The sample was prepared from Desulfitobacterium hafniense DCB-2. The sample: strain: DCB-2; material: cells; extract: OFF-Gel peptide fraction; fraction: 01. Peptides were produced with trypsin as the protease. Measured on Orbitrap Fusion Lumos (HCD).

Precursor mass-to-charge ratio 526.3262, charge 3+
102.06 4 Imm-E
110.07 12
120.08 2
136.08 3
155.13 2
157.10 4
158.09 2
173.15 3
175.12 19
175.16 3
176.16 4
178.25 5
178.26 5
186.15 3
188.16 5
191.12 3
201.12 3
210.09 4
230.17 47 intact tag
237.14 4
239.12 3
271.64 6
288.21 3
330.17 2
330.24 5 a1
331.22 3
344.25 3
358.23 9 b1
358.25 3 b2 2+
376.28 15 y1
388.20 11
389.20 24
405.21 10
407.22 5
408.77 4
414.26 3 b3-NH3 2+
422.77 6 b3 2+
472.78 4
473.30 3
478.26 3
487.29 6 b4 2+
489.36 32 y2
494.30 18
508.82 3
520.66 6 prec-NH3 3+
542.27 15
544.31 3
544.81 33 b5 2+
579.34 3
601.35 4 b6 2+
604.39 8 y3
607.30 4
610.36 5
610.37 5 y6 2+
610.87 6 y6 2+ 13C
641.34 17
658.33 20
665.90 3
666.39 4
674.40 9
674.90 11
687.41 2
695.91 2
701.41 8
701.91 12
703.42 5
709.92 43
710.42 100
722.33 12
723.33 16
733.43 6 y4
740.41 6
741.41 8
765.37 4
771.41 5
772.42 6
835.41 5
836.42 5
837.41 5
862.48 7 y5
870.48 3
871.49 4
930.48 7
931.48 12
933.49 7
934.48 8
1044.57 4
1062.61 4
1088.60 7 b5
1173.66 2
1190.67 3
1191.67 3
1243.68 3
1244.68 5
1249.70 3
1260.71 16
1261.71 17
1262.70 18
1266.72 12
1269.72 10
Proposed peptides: {"[TMT6plex]-QK[TMT6plex]EEDLK[TMT6plex]": "very strong, 99%"}
Error: +8.1 ppm; Explained intensity: 24%; Cleavages seen: 6 of 6; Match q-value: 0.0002; Protein's organism: Desulfitobacterium hafniense; Precursor neutral mass: 1575.957 Da